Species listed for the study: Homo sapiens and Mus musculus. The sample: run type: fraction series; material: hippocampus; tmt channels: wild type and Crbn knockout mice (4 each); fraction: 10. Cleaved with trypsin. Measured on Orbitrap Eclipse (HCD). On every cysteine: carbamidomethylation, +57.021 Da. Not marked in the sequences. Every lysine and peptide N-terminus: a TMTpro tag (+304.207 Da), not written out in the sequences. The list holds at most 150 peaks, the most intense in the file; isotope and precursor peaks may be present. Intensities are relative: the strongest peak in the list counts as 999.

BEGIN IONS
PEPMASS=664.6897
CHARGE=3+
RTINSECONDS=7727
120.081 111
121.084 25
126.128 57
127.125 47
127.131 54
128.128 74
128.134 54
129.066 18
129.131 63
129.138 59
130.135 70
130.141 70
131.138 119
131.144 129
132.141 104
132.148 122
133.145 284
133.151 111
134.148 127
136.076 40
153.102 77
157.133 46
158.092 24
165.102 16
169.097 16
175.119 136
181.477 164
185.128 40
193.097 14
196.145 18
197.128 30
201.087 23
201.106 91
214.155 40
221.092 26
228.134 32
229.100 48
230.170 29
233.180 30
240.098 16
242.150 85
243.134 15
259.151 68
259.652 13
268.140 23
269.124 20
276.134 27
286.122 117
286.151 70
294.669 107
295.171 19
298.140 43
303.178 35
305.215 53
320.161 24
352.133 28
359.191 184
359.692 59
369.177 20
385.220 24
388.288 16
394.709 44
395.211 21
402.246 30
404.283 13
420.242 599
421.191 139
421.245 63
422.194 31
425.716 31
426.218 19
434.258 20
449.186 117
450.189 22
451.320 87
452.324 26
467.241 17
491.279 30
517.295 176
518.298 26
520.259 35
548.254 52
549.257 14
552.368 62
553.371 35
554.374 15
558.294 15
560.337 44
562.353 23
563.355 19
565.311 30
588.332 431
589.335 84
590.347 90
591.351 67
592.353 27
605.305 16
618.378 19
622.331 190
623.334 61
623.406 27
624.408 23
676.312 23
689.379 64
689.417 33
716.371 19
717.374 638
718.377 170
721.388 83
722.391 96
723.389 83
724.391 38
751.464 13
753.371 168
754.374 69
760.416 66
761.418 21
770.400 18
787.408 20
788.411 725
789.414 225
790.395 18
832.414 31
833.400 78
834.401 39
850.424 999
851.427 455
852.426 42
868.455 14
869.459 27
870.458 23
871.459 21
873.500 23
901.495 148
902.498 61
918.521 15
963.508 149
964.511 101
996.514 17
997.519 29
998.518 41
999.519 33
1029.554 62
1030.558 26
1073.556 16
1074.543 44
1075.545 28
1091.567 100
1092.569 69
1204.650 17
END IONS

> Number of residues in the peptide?
The peptide is 15 residues long.

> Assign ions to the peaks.
- 175.119: y1 +R
- 303.178: y2 +Q
- 402.246: y3 +V
- 565.311: y4 +Y
- 622.331: y5 +G
- 753.371: y6 +M
- 850.424: y7 +P
- 425.716: y7 2+
- 963.508: y8 +L
- 1091.567: y9 +Q
- 1204.650: y10 +L
- 420.242: b1 +D
- 517.295: b2 +P
- 588.332: b3 +A
- 717.374: b4 +E
- 788.411: b5 +A
- 901.495: b6 +L
- 1029.554: b7 +Q
- 158.092: y1-NH3
- 286.151: y2-NH3
- 385.220: y3-NH3
- 605.305: y5-NH3
- 833.400: y7-NH3
- 1074.543: y9-NH3
- 770.400: b5-H2O
- 560.337: a3
- 689.379: a4
- 760.416: a5
- 873.500: a6
- 157.133: int. AL-CO
- 169.097: int. PA
- 185.128: int. AL
- 193.097: int. GY-CO
- 201.087: int. AE
- 201.106: int. PM-CO
- 214.155: int. LQ-CO
- 221.092: int. GY
- 228.134: int. VQ
- 229.100: int. PM
- 242.150: int. LQ
- 286.122: int. PMG
- 298.140: int. PAE
- 320.161: int. GYV
- 352.133: int. MGY
- 369.177: int. PAEA
- 449.186: int. PMGY
- 548.254: int. PMGYV
- 676.312: int. PMGYVQ
- 136.076: imm Y
- 305.215: tag ion
- 126.128: reporter
- 127.125: reporter
- 127.131: reporter
- 128.128: reporter
- 128.134: reporter
- 129.131: reporter
- 129.138: reporter
- 130.135: reporter
- 130.141: reporter
- 131.138: reporter
- 131.144: reporter
- 132.141: reporter
- 132.148: reporter
- 133.145: reporter
- 133.151: reporter
- 134.148: reporter
- 421.245: b1 M+1
- 426.218: y7 2+ M+1
- 450.189: int. PMGY M+1
- 518.298: b2 M+1
- 549.257: int. PMGYV M+1
- 589.335: b3 M+1
- 623.334: y5 M+1
- 718.377: b4 M+1
- 754.374: y6 M+1
- 761.418: a5 M+1
- 789.414: b5 M+1
- 834.401: y7-NH3 M+1
- 851.427: y7 M+1
- 852.426: y7 M+2
- 902.498: b6 M+1
- 964.511: y8 M+1
- 1030.558: b7 M+1
- 1075.545: y9-NH3 M+1
- 1092.569: y9 M+1

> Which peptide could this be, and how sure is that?
1. DPAEALQLPMGYVQR | 99%
Another precursor seems to contribute: EGVMFQIEQATK (3+), giving y1 451.320, b2 491.279, y2 552.368, b3 590.347, y3 623.406, b4 721.388, y4 751.464, b5 868.455, b6 996.514